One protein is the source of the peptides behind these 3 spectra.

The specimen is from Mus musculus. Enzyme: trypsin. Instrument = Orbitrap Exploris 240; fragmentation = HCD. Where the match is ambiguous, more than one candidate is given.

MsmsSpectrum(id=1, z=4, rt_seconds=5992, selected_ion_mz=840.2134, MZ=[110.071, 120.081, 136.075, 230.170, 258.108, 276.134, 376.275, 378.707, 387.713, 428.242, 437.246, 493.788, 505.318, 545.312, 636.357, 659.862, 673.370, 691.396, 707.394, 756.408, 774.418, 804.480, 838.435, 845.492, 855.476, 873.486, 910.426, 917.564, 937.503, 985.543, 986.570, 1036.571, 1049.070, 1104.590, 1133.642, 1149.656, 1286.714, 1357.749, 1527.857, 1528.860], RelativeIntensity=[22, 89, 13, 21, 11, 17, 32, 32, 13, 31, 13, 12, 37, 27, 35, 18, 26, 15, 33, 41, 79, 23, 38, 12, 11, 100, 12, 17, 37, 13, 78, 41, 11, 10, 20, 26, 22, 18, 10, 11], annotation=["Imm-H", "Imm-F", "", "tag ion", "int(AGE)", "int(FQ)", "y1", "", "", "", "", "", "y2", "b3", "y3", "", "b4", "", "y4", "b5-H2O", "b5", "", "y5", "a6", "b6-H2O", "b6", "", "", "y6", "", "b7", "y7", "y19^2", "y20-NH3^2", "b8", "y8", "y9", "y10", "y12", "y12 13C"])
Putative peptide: [TMT6plex]-LSDQTVLFQGAGEAALGIAHLVVMAMEK[TMT6plex] (prob. 0.99)

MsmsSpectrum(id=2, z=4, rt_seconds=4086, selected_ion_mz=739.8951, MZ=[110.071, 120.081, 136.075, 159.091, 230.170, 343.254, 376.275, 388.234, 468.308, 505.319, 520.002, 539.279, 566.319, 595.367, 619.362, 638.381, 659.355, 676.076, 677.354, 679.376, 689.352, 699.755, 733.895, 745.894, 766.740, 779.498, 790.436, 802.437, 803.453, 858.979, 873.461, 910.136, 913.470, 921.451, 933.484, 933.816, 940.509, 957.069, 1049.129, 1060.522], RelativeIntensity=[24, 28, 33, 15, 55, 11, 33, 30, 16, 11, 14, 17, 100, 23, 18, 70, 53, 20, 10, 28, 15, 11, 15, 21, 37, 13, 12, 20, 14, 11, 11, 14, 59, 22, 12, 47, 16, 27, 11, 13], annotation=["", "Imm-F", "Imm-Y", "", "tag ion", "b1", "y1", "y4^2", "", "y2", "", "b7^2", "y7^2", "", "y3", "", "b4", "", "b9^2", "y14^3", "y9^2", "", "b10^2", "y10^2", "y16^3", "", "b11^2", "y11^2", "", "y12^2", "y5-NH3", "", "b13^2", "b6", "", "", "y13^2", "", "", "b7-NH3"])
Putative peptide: [TMT6plex]-LNSDFDRYLLLMDLQDRNEK[TMT6plex] (prob. 0.99)

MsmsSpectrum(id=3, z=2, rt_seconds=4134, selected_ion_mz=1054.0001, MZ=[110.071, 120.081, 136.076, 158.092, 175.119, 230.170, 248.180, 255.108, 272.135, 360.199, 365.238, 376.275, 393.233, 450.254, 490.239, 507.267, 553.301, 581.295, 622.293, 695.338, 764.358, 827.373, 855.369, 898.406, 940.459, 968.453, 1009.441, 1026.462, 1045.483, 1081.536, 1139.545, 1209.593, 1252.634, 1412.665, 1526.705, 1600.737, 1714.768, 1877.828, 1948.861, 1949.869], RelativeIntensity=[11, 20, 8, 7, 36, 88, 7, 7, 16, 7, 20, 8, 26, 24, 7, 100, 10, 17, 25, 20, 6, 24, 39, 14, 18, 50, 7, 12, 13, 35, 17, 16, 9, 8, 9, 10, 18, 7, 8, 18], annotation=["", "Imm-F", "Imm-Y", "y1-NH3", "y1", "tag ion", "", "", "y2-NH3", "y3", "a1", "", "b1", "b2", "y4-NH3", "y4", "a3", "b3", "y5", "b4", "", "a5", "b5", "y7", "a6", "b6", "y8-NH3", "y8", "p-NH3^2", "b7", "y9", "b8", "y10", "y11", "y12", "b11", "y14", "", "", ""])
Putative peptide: [TMT6plex]-YGMNC[Carbamidomethyl]LIQFEDFANR (prob. 0.99)

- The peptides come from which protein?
  NADP-dependent malic enzyme (Me1, P06801).

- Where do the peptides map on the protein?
  LNSDFDRYLLLMDLQDRNEK (65-84), YGMNCLIQFEDFANR (236-250), LSDQTVLFQGAGEAALGIAHLVVMAMEK (292-319).

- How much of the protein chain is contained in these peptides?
  The covered part amounts to 63 of 572 residues (11%).